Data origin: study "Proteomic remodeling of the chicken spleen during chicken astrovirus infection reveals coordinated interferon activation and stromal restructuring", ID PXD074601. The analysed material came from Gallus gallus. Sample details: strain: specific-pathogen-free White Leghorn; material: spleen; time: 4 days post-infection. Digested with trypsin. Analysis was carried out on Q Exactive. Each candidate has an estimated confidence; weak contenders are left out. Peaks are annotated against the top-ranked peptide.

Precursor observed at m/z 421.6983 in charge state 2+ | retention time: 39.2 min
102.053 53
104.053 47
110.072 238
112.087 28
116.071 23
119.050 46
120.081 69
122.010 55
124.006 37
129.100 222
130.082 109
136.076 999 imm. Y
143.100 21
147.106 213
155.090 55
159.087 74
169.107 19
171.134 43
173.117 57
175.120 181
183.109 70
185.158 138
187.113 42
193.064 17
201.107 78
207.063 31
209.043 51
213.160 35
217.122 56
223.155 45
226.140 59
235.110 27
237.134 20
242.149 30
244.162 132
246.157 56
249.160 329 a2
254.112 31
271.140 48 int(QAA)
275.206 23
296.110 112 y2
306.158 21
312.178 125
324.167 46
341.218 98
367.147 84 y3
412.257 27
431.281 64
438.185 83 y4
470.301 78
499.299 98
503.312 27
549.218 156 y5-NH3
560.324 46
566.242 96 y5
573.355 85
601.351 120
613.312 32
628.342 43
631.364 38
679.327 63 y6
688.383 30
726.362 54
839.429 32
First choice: YIQAAC(mmts)K
ID confidence: near certain, 99%
Other candidates: none in contention
Calculated mass: 841.3826 Da
Precursor error: -0.7 ppm
Matched intensity: 35%
Backbone bonds with an ion: 5 of 6
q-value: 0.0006
Measured neutral mass: 841.382 Da